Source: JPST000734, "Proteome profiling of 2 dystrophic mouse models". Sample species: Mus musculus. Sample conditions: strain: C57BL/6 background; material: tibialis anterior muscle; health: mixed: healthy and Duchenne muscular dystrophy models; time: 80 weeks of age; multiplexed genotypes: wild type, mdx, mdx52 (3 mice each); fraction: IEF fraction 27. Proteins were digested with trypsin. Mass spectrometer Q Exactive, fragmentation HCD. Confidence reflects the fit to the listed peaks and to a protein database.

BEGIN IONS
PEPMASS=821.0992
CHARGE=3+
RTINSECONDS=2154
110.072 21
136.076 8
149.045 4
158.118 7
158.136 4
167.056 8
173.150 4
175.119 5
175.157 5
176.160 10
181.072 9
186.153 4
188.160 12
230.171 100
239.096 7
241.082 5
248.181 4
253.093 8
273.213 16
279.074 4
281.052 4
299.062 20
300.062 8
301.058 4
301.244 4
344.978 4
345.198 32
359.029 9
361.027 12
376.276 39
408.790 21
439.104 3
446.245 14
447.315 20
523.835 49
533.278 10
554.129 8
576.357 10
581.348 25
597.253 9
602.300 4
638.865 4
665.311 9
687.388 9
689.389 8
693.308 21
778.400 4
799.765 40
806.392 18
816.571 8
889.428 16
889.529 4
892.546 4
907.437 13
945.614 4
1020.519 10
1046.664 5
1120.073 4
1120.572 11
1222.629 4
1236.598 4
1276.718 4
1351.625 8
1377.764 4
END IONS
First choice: [TMT6plex]-DTSC[Carbamidomethyl]LTLTDDTEM[Oxidation]K[TMT6plex]K[TMT6plex]
ID confidence: 99%
Other candidates: none found
Theoretical neutral mass: 2460.2696 Da
Intensity explained: 47%
Cleavages seen: 10 of 14
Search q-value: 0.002
Source protein: Zinc finger CCCH domain-containing protein 11A (Zc3h11a, Q6NZF1)
Organism: Mus musculus
Assigned peaks: y1 376.276, b1 345.198, b2 446.245, b3 533.278, b4 693.308, b5 806.392, b6 907.437, b7 1020.519, b9 1236.598, b10 1351.625, y3-CH4SO 816.571, y4-CH4SO 945.614, y5-CH4SO 1046.664, y7-CH4SO 1276.718, y8-CH4SO 1377.764, b6-H2O 889.428, a4 665.311, a5 778.400, precursor-CH4SO³⁺ 799.765, whole tag 230.171